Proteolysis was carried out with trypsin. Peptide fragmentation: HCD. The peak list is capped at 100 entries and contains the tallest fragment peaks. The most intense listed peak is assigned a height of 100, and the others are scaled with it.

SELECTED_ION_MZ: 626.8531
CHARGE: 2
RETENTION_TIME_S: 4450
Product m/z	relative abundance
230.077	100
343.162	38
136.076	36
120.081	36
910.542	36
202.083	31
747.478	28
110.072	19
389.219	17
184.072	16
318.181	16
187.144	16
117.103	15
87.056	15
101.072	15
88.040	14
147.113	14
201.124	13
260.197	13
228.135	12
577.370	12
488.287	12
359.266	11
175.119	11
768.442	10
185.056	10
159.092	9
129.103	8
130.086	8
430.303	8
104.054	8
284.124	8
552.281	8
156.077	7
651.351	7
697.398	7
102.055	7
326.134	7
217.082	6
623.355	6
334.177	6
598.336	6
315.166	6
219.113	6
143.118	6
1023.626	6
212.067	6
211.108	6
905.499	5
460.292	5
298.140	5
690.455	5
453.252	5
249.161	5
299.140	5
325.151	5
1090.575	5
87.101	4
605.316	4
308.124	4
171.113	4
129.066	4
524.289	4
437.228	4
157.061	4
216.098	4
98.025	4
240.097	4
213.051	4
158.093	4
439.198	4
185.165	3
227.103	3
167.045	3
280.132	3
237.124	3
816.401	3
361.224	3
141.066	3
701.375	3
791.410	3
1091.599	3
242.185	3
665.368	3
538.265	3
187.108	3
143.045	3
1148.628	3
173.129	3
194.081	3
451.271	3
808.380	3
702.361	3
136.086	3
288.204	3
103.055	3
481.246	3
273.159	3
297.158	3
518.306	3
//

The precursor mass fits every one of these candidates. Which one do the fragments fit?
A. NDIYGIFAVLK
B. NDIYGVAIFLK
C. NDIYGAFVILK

A: NDIYGIFAVLK. b and y ion matches: 11 for A, 8 for B and 8 for C.

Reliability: near certain
Annotation: 87.056 is a1; 88.040 is imm(D); 120.081 is imm(F); 129.103 is y1-H2O; 130.086 is y1-NH3; 136.076 is imm(Y); 143.118 is int(GI-CO); 147.113 is y1; 171.113 is int(GI); 202.083 is a2; 212.067 is b2-H2O; 213.051 is b2-NH3; 219.113 is int(FA); 230.077 is b2; 242.185 is y2-H2O; 260.197 is y2; 315.166 is a3; 318.181 is int(GIF); 325.151 is b3-H2O; 326.134 is b3-NH3; 334.177 is int(IYG); 343.162 is b3; 359.266 is y3; 389.219 is int(GIFA); 430.303 is y4; 481.246 is int(YGIF); 577.370 is y5; 690.455 is y6; 747.478 is y7; 910.542 is y8; 1023.626 is y9
Looks chimeric with: VQQTDSQNAHAVFYLR/3 at m/z 626.32, with 175.119 is y1; 228.135 is b2; 288.204 is y2; 598.336 is y4; 768.442 is y6; 905.499 is y7; 1090.575 is y9